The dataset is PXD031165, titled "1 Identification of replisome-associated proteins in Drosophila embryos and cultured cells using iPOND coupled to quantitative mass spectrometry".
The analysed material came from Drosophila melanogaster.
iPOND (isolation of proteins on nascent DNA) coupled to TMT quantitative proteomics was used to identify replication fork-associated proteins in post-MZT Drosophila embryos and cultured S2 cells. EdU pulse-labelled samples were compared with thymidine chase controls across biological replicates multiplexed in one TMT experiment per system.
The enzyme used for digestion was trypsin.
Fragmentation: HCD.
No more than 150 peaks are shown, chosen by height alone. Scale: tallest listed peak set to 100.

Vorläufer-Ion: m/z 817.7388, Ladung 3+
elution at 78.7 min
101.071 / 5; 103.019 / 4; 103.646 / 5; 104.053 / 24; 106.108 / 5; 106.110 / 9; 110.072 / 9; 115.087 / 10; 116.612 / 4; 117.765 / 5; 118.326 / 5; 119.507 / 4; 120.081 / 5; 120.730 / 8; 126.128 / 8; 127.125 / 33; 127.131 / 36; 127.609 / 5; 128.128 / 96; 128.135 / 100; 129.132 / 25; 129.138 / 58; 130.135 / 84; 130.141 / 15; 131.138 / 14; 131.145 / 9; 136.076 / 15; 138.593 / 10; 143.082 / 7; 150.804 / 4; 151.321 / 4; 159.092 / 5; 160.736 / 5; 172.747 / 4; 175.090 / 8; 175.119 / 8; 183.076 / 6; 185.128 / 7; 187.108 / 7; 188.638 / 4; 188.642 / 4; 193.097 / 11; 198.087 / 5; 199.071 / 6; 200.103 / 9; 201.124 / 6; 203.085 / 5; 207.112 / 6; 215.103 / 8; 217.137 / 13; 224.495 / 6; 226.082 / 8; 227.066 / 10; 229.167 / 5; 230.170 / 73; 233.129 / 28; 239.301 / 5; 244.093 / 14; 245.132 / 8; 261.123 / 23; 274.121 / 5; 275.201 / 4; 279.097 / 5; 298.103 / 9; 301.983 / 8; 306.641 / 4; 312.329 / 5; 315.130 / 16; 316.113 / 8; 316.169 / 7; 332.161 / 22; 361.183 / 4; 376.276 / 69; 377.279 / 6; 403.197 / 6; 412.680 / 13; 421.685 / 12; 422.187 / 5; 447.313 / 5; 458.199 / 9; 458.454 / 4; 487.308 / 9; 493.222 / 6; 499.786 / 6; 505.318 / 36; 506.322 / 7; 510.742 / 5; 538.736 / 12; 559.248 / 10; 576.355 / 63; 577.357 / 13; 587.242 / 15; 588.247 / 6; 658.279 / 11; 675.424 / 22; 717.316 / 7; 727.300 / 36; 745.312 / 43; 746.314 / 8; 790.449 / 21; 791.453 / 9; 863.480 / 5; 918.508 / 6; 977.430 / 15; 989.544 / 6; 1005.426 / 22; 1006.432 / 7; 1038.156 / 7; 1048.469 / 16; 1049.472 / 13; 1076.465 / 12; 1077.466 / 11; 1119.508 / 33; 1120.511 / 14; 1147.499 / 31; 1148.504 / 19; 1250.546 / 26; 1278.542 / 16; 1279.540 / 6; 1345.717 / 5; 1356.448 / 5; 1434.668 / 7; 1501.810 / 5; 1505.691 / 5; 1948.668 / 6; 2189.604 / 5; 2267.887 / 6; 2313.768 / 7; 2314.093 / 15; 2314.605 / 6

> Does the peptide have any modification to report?
Yes, list a TMT 6/10/11-plex tag on K21.

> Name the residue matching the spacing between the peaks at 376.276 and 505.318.
A difference of 129.042 is observed; it matches glutamate (E), residue mass 129.043.

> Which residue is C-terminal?
It is lysine (K).

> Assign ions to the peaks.
376.28: y1+ +K(tmt)
188.64: y1++
505.32: y2+ +E
576.36: y3+ +A
675.42: y4+ +V
790.45: y5+ +D
918.51: y6+ +Q
989.54: y7+ +A
458.20: b4+
587.24: b5+ +E
658.28: b6+ +A
745.31: b7+ +S
421.69: b8++ +P
1005.43: b9+ +Y
1076.47: b10+ +A
538.74: b10++
1147.50: b11+ +A
1278.54: b12+ +M
487.31: y2-H2O+
727.30: b7-H2O+
412.68: b8-H2O++
559.25: a5+
717.32: a7+
977.43: a9+
1048.47: a10+
1119.51: a11+
1250.55: a12+
115.09: internal AA-CO
143.08: internal AA
175.09: internal AM-CO
185.13: internal LA
187.11: internal DV-CO
200.10: internal AQ
203.09: internal AM
215.10: internal DV
217.14: internal ML-CO
233.13: internal PY-CO
244.09: internal QD
245.13: internal ML
261.12: internal PY
274.12: internal AAM
298.10: internal DEA-H2O
315.13: internal AQD
316.11: internal DEA
316.17: internal AML
332.16: internal PYA
403.20: internal PYAA
101.07: Q immonium
104.05: M immonium
136.08: Y immonium
230.17: tag ion
126.13: tag reporter
127.13: tag reporter
127.13: tag reporter
128.13: tag reporter
128.14: tag reporter
129.13: tag reporter
129.14: tag reporter
130.14: tag reporter
130.14: tag reporter
131.14: tag reporter
131.15: tag reporter
377.28: y1+ isotope
422.19: b8++ isotope
506.32: y2+ isotope
577.36: y3+ isotope
588.25: b5+ isotope
746.31: b7+ isotope
791.45: y5+ isotope
1006.43: b9+ isotope
1049.47: a10+ isotope
1077.47: b10+ isotope
1120.51: a11+ isotope
1148.50: b11+ isotope
1279.54: b12+ isotope

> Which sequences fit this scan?
1) ADRDEASPYAAMLAAQDVAEK(tmt) (prob. 0.99)

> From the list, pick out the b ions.
b4, b5, b6, b7, b8, b9, b10, b11 and b12.

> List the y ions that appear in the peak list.
y1, y2, y3, y4, y5, y6 and y7.

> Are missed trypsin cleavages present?
Total missed: 1 (after R3).

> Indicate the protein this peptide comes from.
Small ribosomal subunit protein uS11A (RpS14a, C0HKA0), residues 64 to 84.